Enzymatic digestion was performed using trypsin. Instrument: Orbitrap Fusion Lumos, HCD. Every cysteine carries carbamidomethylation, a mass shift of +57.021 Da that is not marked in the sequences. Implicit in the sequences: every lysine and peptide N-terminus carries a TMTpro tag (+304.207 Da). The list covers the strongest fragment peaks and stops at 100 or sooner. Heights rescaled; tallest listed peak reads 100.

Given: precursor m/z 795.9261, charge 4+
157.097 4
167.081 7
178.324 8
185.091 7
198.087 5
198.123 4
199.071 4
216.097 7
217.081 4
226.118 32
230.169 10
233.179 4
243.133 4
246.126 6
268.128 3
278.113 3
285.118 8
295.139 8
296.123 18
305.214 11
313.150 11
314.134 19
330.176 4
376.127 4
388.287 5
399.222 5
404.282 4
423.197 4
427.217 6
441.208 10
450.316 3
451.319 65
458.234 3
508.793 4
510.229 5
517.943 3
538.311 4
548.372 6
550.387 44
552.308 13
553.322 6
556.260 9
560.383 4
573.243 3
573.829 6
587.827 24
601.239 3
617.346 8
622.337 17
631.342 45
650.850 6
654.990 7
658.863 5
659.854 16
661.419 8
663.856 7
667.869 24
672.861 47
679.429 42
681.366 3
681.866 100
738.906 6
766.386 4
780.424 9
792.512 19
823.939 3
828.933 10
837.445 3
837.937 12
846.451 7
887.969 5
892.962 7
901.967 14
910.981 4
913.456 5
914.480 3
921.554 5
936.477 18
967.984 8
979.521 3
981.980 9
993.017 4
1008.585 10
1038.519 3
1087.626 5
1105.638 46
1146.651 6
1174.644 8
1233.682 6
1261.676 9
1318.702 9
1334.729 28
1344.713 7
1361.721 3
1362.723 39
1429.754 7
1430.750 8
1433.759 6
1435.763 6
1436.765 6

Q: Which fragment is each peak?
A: 451.32 [y1], 550.39 [y2], 679.43 [y3], 792.51 [y4], 921.55 [y5], 1008.59 [y6], 1105.64 [y7], 553.32 [y7^2], 404.28 [b1], 560.38 [b2], 508.79 [b7^2], 552.31 [b8^2], 1174.64 [b9], 587.83 [b9^2], 1261.68 [b10], 631.34 [b10^2], 1362.72 [b11], 681.87 [b11^2], 837.94 [b14^2], 901.97 [b15^2], 981.98 [b16^2], 1038.52 [b17^2], 661.42 [y3-18], 1087.63 [y7-18], 1361.72 [y9-17], 681.37 [y9-17^2], 622.34 [b10-18^2], 1344.71 [b11-18], 672.86 [b11-18^2], 828.93 [b14-18^2], 892.96 [b15-18^2], 1146.65 [a9], 1233.68 [a10], 1334.73 [a11], 157.10 [int PS-28], 167.08 [int PS-18], 185.09 [int PS], 198.09 [int QS-18], 198.12 [int PQ-28], 199.07 [int SE-18], 216.10 [int QS], 217.08 [int SE], 226.12 [int PQ], 243.13 [int EI], 295.14 [int PQS-18], 296.12 [int PSE-18], 313.15 [int PQS], 314.13 [int PSE], 376.13 [int SQC], 427.22 [int LPSE], 441.21 [int PQSQ], 556.26 [int PSEIE], 601.24 [int PQSQC], 305.21 [intact tag]

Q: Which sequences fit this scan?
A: VRPSTGNSASTPQSQCLPSEIEVK, probability 99%

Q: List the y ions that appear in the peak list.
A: y1, y2, y3, y4, y5, y6 and y7.

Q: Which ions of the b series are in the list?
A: b1, b2, b7, b8, b9, b10, b11, b14, b15, b16 and b17.

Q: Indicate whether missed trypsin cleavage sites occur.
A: Count: 0.